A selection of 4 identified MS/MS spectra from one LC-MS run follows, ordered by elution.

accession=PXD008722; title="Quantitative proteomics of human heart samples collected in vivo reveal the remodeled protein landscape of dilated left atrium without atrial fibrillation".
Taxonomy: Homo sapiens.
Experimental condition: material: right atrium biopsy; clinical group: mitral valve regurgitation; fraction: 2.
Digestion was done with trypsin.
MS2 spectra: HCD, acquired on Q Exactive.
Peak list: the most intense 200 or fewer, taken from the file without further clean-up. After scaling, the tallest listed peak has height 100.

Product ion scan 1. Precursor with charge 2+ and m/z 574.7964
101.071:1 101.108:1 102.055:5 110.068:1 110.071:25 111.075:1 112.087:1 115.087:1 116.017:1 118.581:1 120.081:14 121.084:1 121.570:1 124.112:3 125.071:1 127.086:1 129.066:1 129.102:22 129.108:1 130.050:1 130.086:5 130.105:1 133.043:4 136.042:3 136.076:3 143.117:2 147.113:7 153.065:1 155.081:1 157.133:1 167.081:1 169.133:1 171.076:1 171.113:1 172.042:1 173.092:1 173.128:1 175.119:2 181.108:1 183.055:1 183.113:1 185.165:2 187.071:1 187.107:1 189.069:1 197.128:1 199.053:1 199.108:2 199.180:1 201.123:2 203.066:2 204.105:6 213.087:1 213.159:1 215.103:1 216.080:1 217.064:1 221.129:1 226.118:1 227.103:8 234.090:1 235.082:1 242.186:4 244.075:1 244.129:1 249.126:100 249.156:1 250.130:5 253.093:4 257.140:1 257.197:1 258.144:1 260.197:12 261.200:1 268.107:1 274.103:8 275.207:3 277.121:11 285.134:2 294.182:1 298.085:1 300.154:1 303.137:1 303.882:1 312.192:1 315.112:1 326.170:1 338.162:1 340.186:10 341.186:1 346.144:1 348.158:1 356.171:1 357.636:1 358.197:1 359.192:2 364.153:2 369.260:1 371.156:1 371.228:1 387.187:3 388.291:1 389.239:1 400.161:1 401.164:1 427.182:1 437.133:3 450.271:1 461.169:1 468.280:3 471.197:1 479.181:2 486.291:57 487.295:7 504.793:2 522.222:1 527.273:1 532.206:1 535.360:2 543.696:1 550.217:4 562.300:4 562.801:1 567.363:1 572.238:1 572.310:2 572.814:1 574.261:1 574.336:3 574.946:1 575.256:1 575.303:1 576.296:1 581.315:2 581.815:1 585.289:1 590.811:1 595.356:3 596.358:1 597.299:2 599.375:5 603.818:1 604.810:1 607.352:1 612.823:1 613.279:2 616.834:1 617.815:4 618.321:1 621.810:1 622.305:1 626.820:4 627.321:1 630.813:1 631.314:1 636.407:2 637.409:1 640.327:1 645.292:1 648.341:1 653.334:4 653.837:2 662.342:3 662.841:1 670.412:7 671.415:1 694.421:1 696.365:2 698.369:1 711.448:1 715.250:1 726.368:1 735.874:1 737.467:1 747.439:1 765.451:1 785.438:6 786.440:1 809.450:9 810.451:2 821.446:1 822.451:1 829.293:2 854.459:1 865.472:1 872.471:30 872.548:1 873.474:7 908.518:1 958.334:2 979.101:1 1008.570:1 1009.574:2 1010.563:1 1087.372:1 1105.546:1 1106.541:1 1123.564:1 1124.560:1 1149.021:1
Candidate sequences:
  M[Dioxidation]ISDAIPELK: probable
Formula: C49H85N11O18S; Mass error: -1.1 ppm; Cleavages seen: 8 of 9; Protein: Malate dehydrogenase, mitochondrial (MDH2, P40926); Species: Homo sapiens; Stretches of unproven order: M1-I2
Assigned peaks:
- 101.108: imm. K
- 102.055: imm. E
- 129.102: y1-H2O
- 130.086: y1-NH3
- 136.042: a1
- 147.113: y1
- 173.128: int(IS-CO)
- 183.113: int(IS-H2O)
- 187.071: int(DA)
- 199.108: int(PE-CO)
- 201.123: int(IS)
- 203.066: int(SD)
- 227.103: int(PE)
- 242.186: y2-H2O
- 249.126: a2
- 250.130: a2 isotope
- 260.197: y2
- 261.200: y2 isotope
- 274.103: int(SDA)
- 277.121: b2
- 300.154: int(DAI)
- 340.186: int(IPE)
- 346.144: b3-H2O
- 364.153: b3
- 371.228: y3-H2O
- 387.187: int(ISDA)
- 389.239: y3
- 461.169: b4-H2O
- 468.280: y4-H2O
- 479.181: b4
- 486.291: y4
- 487.295: y4 isotope
- 522.222: a5
- 532.206: b5-H2O
- 550.217: b5
- 599.375: y5
- 645.292: b6-H2O
- 670.412: y6
- 671.415: y6 isotope
- 785.438: y7
- 786.440: y7 isotope
- 854.459: y8-H2O
- 872.471: y8
- 873.474: y8 isotope

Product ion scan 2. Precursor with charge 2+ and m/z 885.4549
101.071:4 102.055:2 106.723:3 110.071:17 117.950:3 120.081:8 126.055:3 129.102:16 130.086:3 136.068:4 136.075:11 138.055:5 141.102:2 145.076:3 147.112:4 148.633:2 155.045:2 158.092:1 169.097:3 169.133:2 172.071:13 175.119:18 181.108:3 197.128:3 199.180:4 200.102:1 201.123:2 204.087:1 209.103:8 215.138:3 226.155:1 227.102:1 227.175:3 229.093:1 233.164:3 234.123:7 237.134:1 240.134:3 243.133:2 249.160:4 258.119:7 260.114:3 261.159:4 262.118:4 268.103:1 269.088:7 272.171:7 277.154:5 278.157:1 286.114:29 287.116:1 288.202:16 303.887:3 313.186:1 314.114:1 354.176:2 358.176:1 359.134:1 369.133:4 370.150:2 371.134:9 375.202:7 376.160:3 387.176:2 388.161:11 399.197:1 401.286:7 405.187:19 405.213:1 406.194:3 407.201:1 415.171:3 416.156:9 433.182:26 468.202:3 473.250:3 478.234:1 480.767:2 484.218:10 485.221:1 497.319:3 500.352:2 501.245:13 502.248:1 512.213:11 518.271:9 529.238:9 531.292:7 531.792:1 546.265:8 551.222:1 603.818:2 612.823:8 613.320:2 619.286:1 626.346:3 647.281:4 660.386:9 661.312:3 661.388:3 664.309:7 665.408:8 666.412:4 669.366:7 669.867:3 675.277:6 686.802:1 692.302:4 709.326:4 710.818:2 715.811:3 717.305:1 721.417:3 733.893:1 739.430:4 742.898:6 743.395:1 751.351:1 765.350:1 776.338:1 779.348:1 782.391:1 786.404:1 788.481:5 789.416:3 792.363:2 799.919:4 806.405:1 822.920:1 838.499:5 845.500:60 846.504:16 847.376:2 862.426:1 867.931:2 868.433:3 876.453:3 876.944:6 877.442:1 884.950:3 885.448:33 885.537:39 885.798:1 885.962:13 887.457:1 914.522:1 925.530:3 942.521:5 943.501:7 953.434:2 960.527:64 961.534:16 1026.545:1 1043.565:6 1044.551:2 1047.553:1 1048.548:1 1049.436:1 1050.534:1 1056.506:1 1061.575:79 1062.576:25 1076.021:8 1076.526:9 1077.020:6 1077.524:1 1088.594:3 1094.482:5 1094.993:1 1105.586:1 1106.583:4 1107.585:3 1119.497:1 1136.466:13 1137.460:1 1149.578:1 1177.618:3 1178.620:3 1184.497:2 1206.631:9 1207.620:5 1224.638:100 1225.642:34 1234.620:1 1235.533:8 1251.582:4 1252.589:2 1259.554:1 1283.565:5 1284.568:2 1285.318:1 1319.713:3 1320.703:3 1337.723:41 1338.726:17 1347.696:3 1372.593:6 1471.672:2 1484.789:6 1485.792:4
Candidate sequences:
  GNNFLYTN[Deamidated]GKC[Carbamidomethyl]VILR: confident
Formula: C78H124N22O23S; Mass error: +1.2 ppm; Cleavages seen: 13 of 14; Protein: WD repeat-containing protein 1 (WDR1, O75083); Species: Homo sapiens; Stretches of unproven order: G1-N2
Assigned peaks:
- 120.081: imm. F
- 136.075: imm. Y
- 155.045: b2-NH3
- 158.092: y1-NH3
- 172.071: b2
- 175.119: y1
- 199.180: int(IL-CO)
- 227.175: int(IL)
- 229.093: int(NN)
- 233.164: int(FL-CO)
- 234.123: int(NF-CO)
- 249.160: int(LY-CO)
- 258.119: a3
- 261.159: int(FL)
- 262.118: int(NF)
- 268.103: b3-H2O
- 269.088: b3-NH3
- 277.154: int(LY)
- 278.157: int(LY) isotope
- 286.114: b3
- 287.116: b3 isotope
- 288.202: y2
- 375.202: int(NFL)
- 376.160: int(NNF)
- 401.286: y3
- 405.187: a4
- 406.194: a4 isotope
- 415.171: b4-H2O
- 416.156: b4-NH3
- 433.182: b4
- 480.767: y8 2+
- 500.352: y4
- 518.271: a5
- 529.238: b5-NH3
- 531.292: y9 2+
- 531.792: y9 2+ isotope
- 546.265: b5
- 603.818: y10-H2O 2+
- 612.823: y10 2+
- 613.320: y10 2+ isotope
- 660.386: y5
- 661.388: y5 isotope
- 669.366: y11 2+
- 669.867: y11 2+ isotope
- 692.302: b6-NH3
- 709.326: b6
- 733.893: y12-H2O 2+
- 742.898: y12 2+
- 743.395: y12 2+ isotope
- 788.481: y6
- 792.363: b7-H2O
- 799.919: y13 2+
- 845.500: y7
- 846.504: y7 isotope
- 876.453: precursor-H2O 2+
- 876.944: precursor-NH3 2+
- 877.442: precursor-NH3 2+ isotope
- 885.448: precursor 2+
- 943.501: y8-NH3
- 960.527: y8
- 961.534: y8 isotope
- 1043.565: y9-H2O
- 1044.551: y9-NH3
- 1061.575: y9
- 1062.576: y9 isotope
- 1206.631: y10-H2O
- 1207.620: y10-NH3
- 1224.638: y10
- 1225.642: y10 isotope
- 1319.713: y11-H2O
- 1320.703: y11-NH3
- 1337.723: y11
- 1338.726: y11 isotope
- 1484.789: y12
- 1485.792: y12 isotope

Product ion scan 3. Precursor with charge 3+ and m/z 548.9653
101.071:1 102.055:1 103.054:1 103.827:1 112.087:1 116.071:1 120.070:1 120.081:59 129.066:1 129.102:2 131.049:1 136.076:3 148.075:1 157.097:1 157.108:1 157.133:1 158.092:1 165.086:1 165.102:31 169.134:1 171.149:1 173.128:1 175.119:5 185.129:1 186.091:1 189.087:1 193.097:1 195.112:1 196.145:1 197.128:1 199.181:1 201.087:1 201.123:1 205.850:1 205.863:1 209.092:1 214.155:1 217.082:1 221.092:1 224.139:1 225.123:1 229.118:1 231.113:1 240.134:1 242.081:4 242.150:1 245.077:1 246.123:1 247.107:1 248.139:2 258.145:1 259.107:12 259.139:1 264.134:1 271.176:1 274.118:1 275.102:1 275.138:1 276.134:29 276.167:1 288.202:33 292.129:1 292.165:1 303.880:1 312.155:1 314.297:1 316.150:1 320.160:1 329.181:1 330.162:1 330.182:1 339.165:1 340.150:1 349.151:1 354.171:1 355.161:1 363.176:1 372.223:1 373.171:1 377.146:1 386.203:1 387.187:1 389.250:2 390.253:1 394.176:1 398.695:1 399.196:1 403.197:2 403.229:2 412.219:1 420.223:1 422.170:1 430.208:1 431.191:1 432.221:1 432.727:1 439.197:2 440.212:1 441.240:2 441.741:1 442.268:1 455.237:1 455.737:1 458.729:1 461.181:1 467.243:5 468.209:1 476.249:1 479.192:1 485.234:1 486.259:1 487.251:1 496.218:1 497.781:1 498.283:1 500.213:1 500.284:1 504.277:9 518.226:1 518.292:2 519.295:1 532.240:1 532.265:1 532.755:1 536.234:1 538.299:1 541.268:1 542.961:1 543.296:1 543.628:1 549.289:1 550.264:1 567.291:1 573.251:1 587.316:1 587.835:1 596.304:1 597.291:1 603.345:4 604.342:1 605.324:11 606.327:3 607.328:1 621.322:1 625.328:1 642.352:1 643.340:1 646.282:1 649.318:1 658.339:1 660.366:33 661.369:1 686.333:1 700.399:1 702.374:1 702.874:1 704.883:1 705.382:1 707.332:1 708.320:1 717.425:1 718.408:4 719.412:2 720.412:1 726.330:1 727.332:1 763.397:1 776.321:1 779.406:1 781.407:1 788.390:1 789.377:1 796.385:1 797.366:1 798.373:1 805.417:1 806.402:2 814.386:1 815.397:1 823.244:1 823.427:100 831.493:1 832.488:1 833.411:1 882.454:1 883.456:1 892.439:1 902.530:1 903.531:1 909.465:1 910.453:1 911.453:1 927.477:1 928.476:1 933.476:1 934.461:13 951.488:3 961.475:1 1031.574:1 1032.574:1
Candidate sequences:
  QLDEKEALISQ[Deamidated]LTR: probable
Formula: C70H121N19O26; Mass error: +0.6 ppm; Cleavages seen: 10 of 13; Protein: Myosin-7 (MYH7, P12883); Species: Homo sapiens; Stretches of unproven order: Q1-L2, D3-K5
Assigned peaks:
- 101.071: a1
- 102.055: imm. E
- 112.087: imm. R-NH3
- 157.108: y1-H2O
- 158.092: y1-NH3
- 175.119: y1
- 214.155: a2
- 224.139: b2-H2O
- 225.123: b2-NH3
- 242.150: b2
- 259.139: y2-NH3
- 276.167: y2
- 329.181: a3
- 339.165: b3-H2O
- 340.150: b3-NH3
- 363.176: b6-H2O 2+
- 372.223: y3-NH3
- 389.250: y3
- 390.253: y3 isotope
- 398.695: b7-H2O 2+
- 399.196: b7-H2O 2+ isotope
- 455.237: b8-H2O 2+
- 455.737: b8-H2O 2+ isotope
- 468.209: b4-H2O
- 500.284: y4-H2O
- 518.292: y4
- 519.295: y4 isotope
- 542.961: precursor-H2O 3+
- 543.296: precursor-H2O 3+ isotope
- 543.628: precursor-H2O 3+ 2nd isotope
- 587.316: y5-H2O
- 596.304: b5-H2O
- 597.291: b5-NH3
- 605.324: y5
- 606.327: y5 isotope
- 607.328: y5 2nd isotope
- 700.399: y6-H2O
- 702.374: y12 2+
- 702.874: y12 2+ isotope
- 718.408: y6
- 719.412: y6 isotope
- 720.412: y6 2nd isotope
- 726.330: b6-NH3
- 727.332: b6-NH3 isotope
- 796.385: b7-H2O
- 797.366: b7-NH3
- 798.373: b7-NH3 isotope
- 814.386: b7
- 831.493: y7
- 902.530: y8
- 903.531: y8 isotope
- 909.465: b8-H2O
- 910.453: b8-NH3
- 911.453: b8-NH3 isotope
- 927.477: b8
- 928.476: b8 isotope
- 1031.574: y9
- 1032.574: y9 isotope

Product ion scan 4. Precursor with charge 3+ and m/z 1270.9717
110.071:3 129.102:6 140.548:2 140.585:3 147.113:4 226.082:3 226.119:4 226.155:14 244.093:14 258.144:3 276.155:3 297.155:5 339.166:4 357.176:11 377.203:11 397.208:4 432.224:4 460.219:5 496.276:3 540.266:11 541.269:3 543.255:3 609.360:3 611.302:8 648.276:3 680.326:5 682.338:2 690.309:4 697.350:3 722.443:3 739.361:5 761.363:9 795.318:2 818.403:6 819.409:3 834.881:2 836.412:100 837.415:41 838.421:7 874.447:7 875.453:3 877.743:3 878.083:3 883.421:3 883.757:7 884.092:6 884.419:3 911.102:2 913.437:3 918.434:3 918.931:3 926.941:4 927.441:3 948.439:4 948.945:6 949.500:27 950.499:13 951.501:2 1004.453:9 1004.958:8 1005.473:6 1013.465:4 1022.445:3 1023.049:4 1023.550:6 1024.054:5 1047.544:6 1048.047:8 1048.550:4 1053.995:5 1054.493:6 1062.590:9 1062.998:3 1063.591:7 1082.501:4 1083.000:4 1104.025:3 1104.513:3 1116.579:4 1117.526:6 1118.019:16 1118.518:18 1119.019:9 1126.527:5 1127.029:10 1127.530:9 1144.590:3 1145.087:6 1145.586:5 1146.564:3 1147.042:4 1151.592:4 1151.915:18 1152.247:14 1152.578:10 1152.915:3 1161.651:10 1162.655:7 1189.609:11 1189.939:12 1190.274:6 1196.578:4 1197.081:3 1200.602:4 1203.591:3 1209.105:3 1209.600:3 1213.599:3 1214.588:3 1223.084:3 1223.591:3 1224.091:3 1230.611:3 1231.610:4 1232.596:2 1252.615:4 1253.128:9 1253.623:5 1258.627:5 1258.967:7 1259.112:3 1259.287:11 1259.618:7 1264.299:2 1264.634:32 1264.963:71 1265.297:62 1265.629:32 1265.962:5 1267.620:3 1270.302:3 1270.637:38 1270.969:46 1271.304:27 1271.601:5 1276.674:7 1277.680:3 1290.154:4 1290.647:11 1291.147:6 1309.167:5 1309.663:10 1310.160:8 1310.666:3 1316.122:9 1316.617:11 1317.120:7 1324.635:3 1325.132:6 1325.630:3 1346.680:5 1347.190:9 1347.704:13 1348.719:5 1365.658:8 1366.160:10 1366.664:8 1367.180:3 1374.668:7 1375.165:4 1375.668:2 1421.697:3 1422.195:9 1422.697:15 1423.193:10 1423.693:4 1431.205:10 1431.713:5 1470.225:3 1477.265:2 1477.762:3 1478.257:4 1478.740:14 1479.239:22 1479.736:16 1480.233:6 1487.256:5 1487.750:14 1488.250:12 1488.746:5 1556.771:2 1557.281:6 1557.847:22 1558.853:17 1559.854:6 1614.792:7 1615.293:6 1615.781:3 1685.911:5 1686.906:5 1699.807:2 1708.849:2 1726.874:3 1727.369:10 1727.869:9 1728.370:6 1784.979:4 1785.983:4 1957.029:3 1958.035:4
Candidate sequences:
  QDLPKDC[Carbamidomethyl]FIIYQ[Deamidated]GHHGDVGAPIADVILPGAAYTEK via the M+1 peak: probable
Formula: C172H261N43O53S; Cleavages seen: 27 of 34; Protein: NADH-ubiquinone oxidoreductase 75 kDa subunit, mitochondrial (NDUFS1, P28331); Species: Homo sapiens; Stretches of unproven order: Q1-D2, P4-K5, G13-H14, G16-D17, G19-A20, P21-A23
Assigned peaks:
- 110.071: imm. H
- 129.102: y1-H2O
- 147.113: y1
- 226.082: b2-H2O
- 226.119: int(GAP)
- 226.155: int(PK)
- 244.093: b2
- 258.144: y2-H2O
- 276.155: y2
- 297.155: y5-H2O 2+
- 339.166: b3-H2O
- 357.176: b3
- 377.203: y3
- 397.208: int(PIAD)
- 460.219: int(PGAAY)
- 496.276: int(PIADV)
- 540.266: y4
- 541.269: y4 isotope
- 609.360: int(PIADVI)
- 611.302: y5
- 680.326: b6-NH3
- 682.338: y6
- 697.350: b6
- 739.361: y7
- 761.363: int(PKDC[Carbamidomethyl]FI)
- 818.403: y8-H2O
- 819.409: y8-H2O isotope
- 836.412: y8
- 837.415: y8 isotope
- 838.421: y8 2nd isotope
- 918.434: b15-H2O 2+
- 918.931: b15-NH3 2+
- 949.500: y9
- 950.499: y9 isotope
- 951.501: y9 2nd isotope
- 1004.453: b8
- 1013.465: b17 2+
- 1047.544: y21 2+
- 1048.047: y21 2+ isotope
- 1048.550: y21 2+ 2nd isotope
- 1053.995: b18-H2O 2+
- 1054.493: b18-H2O 2+ isotope
- 1062.590: y10
- 1062.998: b18 2+
- 1063.591: y10 isotope
- 1082.501: b19-H2O 2+
- 1083.000: b19-H2O 2+ isotope
- 1117.526: b9
- 1118.019: b20-H2O 2+
- 1118.518: b20-H2O 2+ isotope
- 1119.019: b20-H2O 2+ 2nd isotope
- 1127.029: b20 2+
- 1127.530: b20 2+ isotope
- 1144.590: y23 2+
- 1145.087: y23 2+ isotope
- 1145.586: y23 2+ 2nd isotope
- 1151.915: y32 3+
- 1152.247: y32 3+ isotope
- 1152.578: y32 3+ 2nd isotope
- 1152.915: y32 3+ 3rd isotope
- 1161.651: y11
- 1162.655: y11 isotope
- 1189.609: y33 3+
- 1189.939: y33 3+ isotope
- 1190.274: y33 3+ 2nd isotope
- 1200.602: y24-NH3 2+
- 1209.105: y24 2+
- 1209.600: y24 2+ isotope
- 1213.599: b10-NH3
- 1223.084: b22-H2O 2+
- 1223.591: b22-H2O 2+ isotope
- 1224.091: b22-H2O 2+ 2nd isotope
- 1230.611: b10
- 1231.610: b10 isotope
- 1258.627: b23-H2O 2+
- 1259.112: b23-NH3 2+
- 1259.618: b23-NH3 2+ isotope
- 1264.634: precursor-H2O 3+
- 1264.963: precursor-H2O 3+ isotope
- 1265.297: precursor-H2O 3+ 2nd isotope
- 1265.629: precursor-H2O 3+ 3rd isotope
- 1267.620: b23 2+
- 1270.637: precursor 3+
- 1270.969: precursor 3+ isotope
- 1271.304: precursor 3+ 2nd isotope
- 1276.674: y12
- 1277.680: y12 isotope
- 1290.647: y25 2+
- 1291.147: y25 2+ isotope
- 1316.122: b24-H2O 2+
- 1316.617: b24-H2O 2+ isotope
- 1317.120: b24-H2O 2+ 2nd isotope
- 1325.132: b24 2+
- 1325.630: b24 2+ isotope
- 1347.190: y26 2+
- 1365.658: b25-H2O 2+
- 1366.160: b25-H2O 2+ isotope
- 1366.664: b25-H2O 2+ 2nd isotope
- 1374.668: b25 2+
- 1375.165: b25 2+ isotope
- 1375.668: b25 2+ 2nd isotope
- 1422.195: b26-H2O 2+
- 1422.697: b26-H2O 2+ isotope
- 1423.193: b26-H2O 2+ 2nd isotope
- 1423.693: b26-H2O 2+ 3rd isotope
- 1431.205: b26 2+
- 1431.713: b26 2+ isotope
- 1477.265: y28 2+
- 1477.762: y28 2+ isotope
- 1478.257: y28 2+ 2nd isotope
- 1478.740: b27-H2O 2+
- 1479.239: b27-H2O 2+ isotope
- 1479.736: b27-H2O 2+ 2nd isotope
- 1480.233: b27-H2O 2+ 3rd isotope
- 1487.750: b27 2+
- 1488.250: b27 2+ isotope
- 1488.746: b27 2+ 2nd isotope
- 1557.281: y29 2+
- 1557.847: y15
- 1558.853: y15 isotope
- 1559.854: y15 2nd isotope
- 1614.792: y30 2+
- 1615.293: y30 2+ isotope
- 1615.781: y30 2+ 2nd isotope
- 1685.911: y17
- 1686.906: y17 isotope
- 1699.807: b14-NH3
- 1708.849: b32-NH3 2+
- 1727.369: y32 2+
- 1727.869: y32 2+ isotope
- 1728.370: y32 2+ 2nd isotope
- 1784.979: y18
- 1785.983: y18 isotope
- 1957.029: y20
- 1958.035: y20 isotope